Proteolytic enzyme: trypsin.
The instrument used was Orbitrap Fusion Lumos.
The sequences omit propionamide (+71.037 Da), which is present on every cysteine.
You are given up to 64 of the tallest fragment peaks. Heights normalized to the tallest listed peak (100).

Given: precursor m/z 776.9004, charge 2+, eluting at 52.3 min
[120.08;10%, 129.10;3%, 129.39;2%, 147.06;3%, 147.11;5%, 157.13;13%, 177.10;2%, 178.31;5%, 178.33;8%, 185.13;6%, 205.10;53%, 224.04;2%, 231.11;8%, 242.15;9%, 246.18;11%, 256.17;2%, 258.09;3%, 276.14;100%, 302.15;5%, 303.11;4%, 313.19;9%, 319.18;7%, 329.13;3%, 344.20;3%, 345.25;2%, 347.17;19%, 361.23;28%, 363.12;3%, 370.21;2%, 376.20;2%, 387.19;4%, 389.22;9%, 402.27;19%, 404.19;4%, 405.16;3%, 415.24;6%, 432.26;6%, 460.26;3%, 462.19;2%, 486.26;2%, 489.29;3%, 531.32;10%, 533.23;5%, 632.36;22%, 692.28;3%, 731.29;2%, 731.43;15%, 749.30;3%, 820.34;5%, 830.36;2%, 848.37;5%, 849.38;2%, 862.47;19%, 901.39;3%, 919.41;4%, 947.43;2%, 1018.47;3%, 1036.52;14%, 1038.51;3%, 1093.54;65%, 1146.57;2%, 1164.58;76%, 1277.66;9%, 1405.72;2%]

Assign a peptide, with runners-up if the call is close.
FGAIAGCMVTEGVVK (very high)

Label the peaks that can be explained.
147.11 [y1+], 246.18 [y2+], 345.25 [y3+], 402.27 [y4+], 531.32 [y5+], 632.36 [y6+], 731.43 [y7+], 862.47 [y8+], 1036.52 [y9+], 1093.54 [y10+], 1164.58 [y11+], 1277.66 [y12+], 1405.72 [y14+], 205.10 [b2+], 276.14 [b3+], 389.22 [b4+], 460.26 [b5+], 129.10 [y1-H2O+], 1146.57 [y11-H2O+], 177.10 [a2+], 361.23 [a4+], 432.26 [a5+], 157.13 [int(AI-CO)], 185.13 [int(AI)], 242.15 [int(GAI)], 256.17 [int(AIA)], 303.11 [int(AGC)], 313.19 [int(GAIA)], 363.12 [int(GCM)], 387.19 [int(VTEG)], 462.19 [int(GCMV)], 120.08 [Imm-F]

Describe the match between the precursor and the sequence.
Computed m/z 776.8967, giving +4.7 ppm error.

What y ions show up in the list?
y1, y2, y3, y4, y5, y6, y7, y8, y9, y10, y11, y12 and y14.

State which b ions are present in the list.
b2, b3, b4 and b5.

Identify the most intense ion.
The peak at m/z 276.14 is assigned to b3+, which represents the first 3 residues (FGA), charge 1+.